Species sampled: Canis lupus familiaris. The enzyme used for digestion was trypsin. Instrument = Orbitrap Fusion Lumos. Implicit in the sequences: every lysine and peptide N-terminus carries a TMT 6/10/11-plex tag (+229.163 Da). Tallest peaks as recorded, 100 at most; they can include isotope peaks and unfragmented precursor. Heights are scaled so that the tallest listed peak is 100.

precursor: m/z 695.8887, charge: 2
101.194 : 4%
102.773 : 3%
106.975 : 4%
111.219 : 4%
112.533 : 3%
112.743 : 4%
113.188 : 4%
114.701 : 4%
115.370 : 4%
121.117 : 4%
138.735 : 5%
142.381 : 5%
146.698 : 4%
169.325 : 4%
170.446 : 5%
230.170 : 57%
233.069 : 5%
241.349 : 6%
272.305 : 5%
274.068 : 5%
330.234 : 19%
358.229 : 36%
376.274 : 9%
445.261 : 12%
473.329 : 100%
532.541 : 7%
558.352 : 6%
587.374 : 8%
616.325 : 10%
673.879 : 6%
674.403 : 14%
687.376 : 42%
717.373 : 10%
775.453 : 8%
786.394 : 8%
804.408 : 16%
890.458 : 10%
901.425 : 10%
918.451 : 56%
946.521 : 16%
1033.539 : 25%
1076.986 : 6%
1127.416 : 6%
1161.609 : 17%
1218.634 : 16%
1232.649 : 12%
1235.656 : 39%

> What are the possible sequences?
  QSGNTSNPK (high)

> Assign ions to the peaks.
  230.170 whole tag
  330.234 a1
  358.229 b1
  376.274 y1
  445.261 b2
  473.329 y2
  587.374 y3
  616.325 b4
  674.403 y4
  687.376 parent-NH3++
  717.373 b5
  775.453 y5
  786.394 b6-H2O
  804.408 b6
  890.458 a7
  901.425 b7-NH3
  918.451 b7
  946.521 y7
  1033.539 y8

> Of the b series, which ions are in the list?
b1, b2, b4, b5, b6 and b7.

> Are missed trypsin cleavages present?
None.

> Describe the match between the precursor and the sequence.
By calculation the m/z is 695.8882, which means an error of +0.8 ppm.

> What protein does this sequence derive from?
Taxilin alpha (TXLNA, A0A8C0TC02), residues 13 to 21.